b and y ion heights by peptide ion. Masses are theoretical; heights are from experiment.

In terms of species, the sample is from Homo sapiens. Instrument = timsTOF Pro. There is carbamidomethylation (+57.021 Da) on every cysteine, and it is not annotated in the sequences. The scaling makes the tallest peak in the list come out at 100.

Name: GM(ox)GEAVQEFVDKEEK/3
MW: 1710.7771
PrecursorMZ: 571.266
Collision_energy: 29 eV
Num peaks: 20
276.155 8 y2
374.198 78 y6(2+)
391.128 56 b4
405.198 19 y3
447.732 73 y7(2+)
462.165 16 b5
512.253 54 y8(2+)
533.293 18 y4
576.283 33 y9(2+)
625.817 66 y10(2+)
648.320 58 y5
661.335 44 y11(2+)
725.857 14 y12(2+)
747.388 34 y6
754.367 100 y13(2+)
818.335 8 b8
894.457 72 y7
1023.499 61 y8
1151.558 8 y9
1321.663 28 y11

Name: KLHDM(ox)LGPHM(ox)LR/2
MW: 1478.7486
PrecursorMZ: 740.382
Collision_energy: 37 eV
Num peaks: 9
288.203 39 y2
379.245 77 b3
435.238 47 y3
494.272 61 b4
572.297 40 y4
669.350 100 y5
726.372 51 y6
754.392 21 b6
986.491 51 y8

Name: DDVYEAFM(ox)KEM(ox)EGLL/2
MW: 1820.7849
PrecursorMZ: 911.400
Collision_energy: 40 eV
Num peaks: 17
330.130 100 b3
431.250 92 y4
493.193 91 b4
578.285 57 y5
622.235 65 b5
693.273 78 b6
835.423 77 y7
840.341 84 b7
982.458 57 y8
987.376 30 b8
1115.471 64 b9
1129.527 42 y9
1200.564 43 y10
1244.514 81 b10
1329.606 77 y11
1391.549 68 b11
1520.592 61 b12

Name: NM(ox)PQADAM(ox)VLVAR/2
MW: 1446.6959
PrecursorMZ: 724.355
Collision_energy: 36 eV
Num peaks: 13
246.156 78 y2
262.086 50 b2
345.224 82 y3
458.309 34 y4
487.197 62 b4
557.377 87 y5
673.261 100 b6
704.412 41 y6
775.449 22 y7
890.476 59 y8
961.514 11 y9
1089.572 42 y10
1186.625 42 y11